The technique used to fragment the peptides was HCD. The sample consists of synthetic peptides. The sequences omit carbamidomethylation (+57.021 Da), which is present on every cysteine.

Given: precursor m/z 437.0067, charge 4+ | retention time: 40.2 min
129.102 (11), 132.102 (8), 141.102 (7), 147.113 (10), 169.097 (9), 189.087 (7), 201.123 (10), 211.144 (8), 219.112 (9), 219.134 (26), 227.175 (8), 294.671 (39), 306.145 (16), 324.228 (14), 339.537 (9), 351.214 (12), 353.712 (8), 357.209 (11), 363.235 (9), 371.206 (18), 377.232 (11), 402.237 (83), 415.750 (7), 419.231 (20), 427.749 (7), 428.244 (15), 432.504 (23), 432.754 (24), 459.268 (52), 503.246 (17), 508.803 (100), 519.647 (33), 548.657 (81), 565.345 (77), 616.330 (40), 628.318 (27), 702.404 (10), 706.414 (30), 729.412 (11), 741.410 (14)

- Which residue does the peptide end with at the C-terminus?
  Lysine (K).

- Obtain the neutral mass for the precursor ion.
  1743.998 Da [(m/z − 1.00728) × 4].

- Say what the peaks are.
  y1 +K 147.113, y6 702.404, y7 2+ +K 415.750, y8 2+ +S 459.268, y9 2+ +V 508.803, y9 3+ 339.537, y10 2+ +L 565.345, y10 3+ 377.232, y14 3+ 519.647, y15 3+ +S 548.657, b2 +TS 189.087, b5 +DKA 503.246, b6 +I 616.330, b7 +L 729.412, y1-H2O 129.102, prec-H2O 4+ 432.504, prec-NH3 4+ 432.754, internal IL 227.175

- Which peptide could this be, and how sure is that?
  1. TSDKAILVSKAEELLK: 99%

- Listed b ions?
  b2, b5, b6 and b7.

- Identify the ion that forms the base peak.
  mz=508.803; ion=y9 2+; description=the last 9 residues (VSKAEELLK), charge 2+